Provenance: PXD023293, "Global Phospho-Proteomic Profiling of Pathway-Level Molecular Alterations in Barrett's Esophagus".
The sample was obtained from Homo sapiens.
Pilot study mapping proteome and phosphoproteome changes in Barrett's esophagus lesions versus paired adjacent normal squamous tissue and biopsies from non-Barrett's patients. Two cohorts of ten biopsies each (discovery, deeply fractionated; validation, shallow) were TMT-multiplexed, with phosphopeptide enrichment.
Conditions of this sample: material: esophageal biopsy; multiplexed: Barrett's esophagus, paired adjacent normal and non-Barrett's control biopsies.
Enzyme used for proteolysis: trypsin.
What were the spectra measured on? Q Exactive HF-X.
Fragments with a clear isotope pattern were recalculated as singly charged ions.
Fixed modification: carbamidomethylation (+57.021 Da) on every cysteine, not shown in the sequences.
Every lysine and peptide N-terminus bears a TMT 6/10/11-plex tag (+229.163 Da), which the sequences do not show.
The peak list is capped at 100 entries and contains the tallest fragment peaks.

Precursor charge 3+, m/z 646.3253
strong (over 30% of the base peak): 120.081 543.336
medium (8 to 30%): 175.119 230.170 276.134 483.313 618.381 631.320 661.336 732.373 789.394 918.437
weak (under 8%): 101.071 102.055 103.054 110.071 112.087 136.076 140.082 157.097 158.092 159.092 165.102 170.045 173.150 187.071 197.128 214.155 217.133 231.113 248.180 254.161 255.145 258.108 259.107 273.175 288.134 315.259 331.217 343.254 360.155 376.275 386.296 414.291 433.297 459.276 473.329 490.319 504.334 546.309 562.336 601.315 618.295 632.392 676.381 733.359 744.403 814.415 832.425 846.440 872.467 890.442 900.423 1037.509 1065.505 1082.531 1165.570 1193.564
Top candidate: TQSDAGEFQLPFDPR
Estimated confidence: 0.99
Other contenders: n/a
Mods: only the fixed ones
Elemental formula: C83[13C]4H130N21[15N]O28
Mass error: +0.6 ppm
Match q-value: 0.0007
From protein: Protein-glutamine gamma-glutamyltransferase K (TGM1, P22735)
Protein positions: 226-240
Taxon: Homo sapiens
Marked peaks:
immonium F 120.081
b_7 918.437
b_4 661.336
intact tag 230.170
b_6 789.394
y_1 175.119
y_5 631.320
b_5 732.373
a_7 890.442
internal PFD 360.155
y_2-NH3 255.145
immonium E 102.055
b_8 1065.505
b_2 459.276
immonium Q 101.071
y_6 744.403
b_9 1193.564
b_1 331.217
y_2-H2O 254.161
a_8 1037.509
y_1-NH3 158.092
b_7-H2O 900.423
b_3 546.309
immonium R-NH3 112.087
y_7 872.467
a_9 1165.570
internal AGE 258.108